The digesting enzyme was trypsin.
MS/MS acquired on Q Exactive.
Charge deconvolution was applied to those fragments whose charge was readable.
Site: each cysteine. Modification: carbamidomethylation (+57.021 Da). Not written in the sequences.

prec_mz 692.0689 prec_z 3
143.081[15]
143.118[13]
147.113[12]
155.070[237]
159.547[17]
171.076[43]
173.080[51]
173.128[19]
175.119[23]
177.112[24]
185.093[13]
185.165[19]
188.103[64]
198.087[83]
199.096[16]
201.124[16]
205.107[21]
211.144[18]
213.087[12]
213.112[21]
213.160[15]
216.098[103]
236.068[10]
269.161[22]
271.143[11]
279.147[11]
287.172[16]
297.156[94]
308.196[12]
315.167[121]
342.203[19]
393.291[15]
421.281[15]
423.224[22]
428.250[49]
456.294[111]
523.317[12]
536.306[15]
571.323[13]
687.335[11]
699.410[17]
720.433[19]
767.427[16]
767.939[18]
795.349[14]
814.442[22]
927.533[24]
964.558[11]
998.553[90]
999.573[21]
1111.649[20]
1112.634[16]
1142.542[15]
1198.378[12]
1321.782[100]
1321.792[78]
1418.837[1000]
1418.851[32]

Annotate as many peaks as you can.
y13: 1418.837
b3: 315.167
y4: 456.294
b2: 216.098
y12: 1321.782
b3-H2O: 297.156
y9: 998.553
b2-H2O: 198.087
a2: 188.103
b4: 428.250
y8: 927.533
y1: 175.119
y7: 814.442
int LDPP: 423.224
y10: 1111.649
int VL-CO: 185.165
int LLD: 342.203
int TV-CO: 173.128
int PL: 211.144
y6: 699.410
int TV: 201.124
y14++: 767.427
a3: 287.172
int PPLI: 421.281
int VL: 213.160
int DP-CO: 185.093
y5: 571.323
int DP: 213.087
int PPL: 308.196
b5-H2O: 523.317

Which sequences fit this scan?
  NTVLLDPPLIALDKDAPLR | 99%

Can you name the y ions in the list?
y1, y4, y5, y6, y7, y8, y9, y10, y12, y13 and y14.

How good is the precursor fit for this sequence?
The computed m/z is 692.0684; the error is therefore +0.7 ppm.

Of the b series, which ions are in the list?
b2, b3 and b4.

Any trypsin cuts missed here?
1; cleavage was missed after K14.